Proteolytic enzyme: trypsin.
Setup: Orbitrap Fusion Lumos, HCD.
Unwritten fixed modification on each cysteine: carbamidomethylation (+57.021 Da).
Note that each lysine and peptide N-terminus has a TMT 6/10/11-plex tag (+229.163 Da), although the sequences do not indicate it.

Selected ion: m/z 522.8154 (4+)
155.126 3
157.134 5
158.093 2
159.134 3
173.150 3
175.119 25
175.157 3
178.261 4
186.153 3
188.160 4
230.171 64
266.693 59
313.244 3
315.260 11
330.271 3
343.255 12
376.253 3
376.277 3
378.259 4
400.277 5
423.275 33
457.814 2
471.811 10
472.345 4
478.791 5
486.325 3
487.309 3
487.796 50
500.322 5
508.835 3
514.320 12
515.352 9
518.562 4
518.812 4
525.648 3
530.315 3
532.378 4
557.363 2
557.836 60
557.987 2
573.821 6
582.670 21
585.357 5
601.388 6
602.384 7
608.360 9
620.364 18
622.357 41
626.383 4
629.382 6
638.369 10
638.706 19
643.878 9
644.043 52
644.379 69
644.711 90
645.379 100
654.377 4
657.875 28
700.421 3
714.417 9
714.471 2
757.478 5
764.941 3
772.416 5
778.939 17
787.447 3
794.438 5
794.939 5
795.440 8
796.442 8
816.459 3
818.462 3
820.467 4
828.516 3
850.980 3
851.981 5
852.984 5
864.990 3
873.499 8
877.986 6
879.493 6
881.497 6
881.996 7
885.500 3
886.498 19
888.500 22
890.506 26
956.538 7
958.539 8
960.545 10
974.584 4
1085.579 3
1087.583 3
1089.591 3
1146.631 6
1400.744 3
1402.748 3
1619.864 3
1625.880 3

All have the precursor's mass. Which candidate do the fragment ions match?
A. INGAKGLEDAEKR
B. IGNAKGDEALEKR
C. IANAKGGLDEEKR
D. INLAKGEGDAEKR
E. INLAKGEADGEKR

Answer: B (IGNAKGDEALEKR). Matching b and y ions: 17 for A, 22 for B, 9 for C, 9 for D and 9 for E.

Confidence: 99%
What each peak is:
* 230.171 = intact tag
* 557.836 = b7²⁺
* 266.693 = y2²⁺
* 487.796 = y6²⁺
* 622.357 = b8²⁺
* 423.275 = y5²⁺
* 657.875 = b9²⁺
* 175.119 = y1
* 582.670 = y12³⁺
* 778.939 = b11²⁺
* 514.320 = b3
* 343.255 = b1
* 315.260 = a1
* 471.811 = b5²⁺
* 515.352 = y2-NH3
* 714.417 = b10²⁺
* 873.499 = y12²⁺
* 573.821 = y8²⁺
* 1146.631 = y8
* 757.478 = y4-NH3
* 500.322 = b6²⁺
* 400.277 = b2
* 585.357 = b4
* 478.791 = y6-H2O²⁺
* 974.584 = y6
* 532.378 = y2
* 518.812 = prec-NH3⁴⁺ 13C
* 518.562 = prec-NH3⁴⁺
* 525.648 = y10³⁺
* 864.990 = y12-NH3²⁺
* 487.309 = EK internal
* 486.325 = a3
* 828.516 = y5-NH3
* 530.315 = KGD internal
* 158.093 = y1-NH3
* 557.363 = a4